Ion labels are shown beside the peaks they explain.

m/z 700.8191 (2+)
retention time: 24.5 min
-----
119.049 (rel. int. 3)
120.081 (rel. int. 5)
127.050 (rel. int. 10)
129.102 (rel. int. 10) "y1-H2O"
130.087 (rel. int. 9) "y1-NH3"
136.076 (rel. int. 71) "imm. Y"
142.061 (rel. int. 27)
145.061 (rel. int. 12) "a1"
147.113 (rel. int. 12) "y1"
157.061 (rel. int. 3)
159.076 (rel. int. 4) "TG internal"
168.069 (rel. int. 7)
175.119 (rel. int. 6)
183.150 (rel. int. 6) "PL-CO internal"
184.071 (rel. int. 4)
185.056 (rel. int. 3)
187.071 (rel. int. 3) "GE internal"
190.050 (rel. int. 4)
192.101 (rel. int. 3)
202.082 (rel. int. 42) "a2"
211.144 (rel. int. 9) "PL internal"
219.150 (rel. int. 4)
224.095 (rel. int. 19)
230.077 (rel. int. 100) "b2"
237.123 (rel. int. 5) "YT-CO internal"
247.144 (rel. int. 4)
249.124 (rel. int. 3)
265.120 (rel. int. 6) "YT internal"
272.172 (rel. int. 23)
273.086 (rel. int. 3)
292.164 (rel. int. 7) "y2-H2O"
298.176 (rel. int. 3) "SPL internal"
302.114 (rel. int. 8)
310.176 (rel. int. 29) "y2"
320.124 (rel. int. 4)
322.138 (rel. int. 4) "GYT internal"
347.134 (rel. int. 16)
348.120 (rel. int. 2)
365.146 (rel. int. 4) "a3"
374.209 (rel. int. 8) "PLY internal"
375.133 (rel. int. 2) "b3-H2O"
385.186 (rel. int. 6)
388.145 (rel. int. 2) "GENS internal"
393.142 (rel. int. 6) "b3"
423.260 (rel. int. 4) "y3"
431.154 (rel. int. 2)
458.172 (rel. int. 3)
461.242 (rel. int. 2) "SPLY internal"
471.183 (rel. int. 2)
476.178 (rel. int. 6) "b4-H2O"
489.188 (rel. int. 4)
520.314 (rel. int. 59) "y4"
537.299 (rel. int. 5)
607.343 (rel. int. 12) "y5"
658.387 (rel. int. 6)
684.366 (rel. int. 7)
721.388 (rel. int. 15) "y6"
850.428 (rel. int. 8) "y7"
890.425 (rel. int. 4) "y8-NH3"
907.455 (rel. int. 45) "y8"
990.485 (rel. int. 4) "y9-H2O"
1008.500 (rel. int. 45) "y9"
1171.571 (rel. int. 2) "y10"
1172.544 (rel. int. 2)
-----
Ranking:
1. [+57.0215]-DGYTGENSPLYK, probability 65%
Neutral mass: 1399.624 Da

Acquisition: The specimen is from Mus musculus. Experimental condition: strain: C57BL/6; material: knee joint cartilage; health: osteoarthritis (anterior cruciate ligament transection). Digestion of the proteins employed trypsin. Which instrument? Q Exactive HF.